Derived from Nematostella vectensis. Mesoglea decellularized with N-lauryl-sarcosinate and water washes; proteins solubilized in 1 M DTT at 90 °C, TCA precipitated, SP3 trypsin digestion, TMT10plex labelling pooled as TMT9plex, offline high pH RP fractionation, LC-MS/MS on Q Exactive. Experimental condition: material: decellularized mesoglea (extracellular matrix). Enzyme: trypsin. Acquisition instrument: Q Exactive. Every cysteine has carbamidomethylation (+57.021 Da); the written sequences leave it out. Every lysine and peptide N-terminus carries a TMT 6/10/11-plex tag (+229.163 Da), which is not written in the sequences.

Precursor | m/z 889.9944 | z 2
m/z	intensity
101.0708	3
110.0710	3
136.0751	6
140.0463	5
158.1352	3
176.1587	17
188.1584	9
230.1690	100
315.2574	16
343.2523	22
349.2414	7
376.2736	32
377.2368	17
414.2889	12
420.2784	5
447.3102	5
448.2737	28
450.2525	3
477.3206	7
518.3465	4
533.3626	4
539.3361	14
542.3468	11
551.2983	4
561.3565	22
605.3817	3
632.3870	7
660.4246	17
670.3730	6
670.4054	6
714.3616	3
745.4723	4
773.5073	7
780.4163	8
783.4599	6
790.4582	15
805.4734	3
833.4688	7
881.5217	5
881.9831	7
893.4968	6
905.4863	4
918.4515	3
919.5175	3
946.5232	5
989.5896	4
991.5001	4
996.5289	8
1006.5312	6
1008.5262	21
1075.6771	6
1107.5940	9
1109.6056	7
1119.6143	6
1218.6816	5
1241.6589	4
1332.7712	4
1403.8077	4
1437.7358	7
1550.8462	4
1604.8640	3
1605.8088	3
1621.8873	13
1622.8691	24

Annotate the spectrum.
y1 = 376.2736 | y2 = 539.3361 | y3 = 670.3730 | y4 = 783.4599 | y5 = 946.5232 | b1 = 343.2523 | b2 = 414.2889 | b3 = 542.3468 | b4 = 670.4054 | b5 = 833.4688 | b6 = 996.5289 | b7 = 1109.6056 | a1 = 315.2574 | a5 = 805.4734 | immonium Q = 101.0708 | immonium Y = 136.0751 | tag ion = 230.1690

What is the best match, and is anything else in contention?
1. IAQQYYLMYK - 0.99

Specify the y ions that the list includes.
y1, y2, y3, y4 and y5.

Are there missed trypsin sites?
None.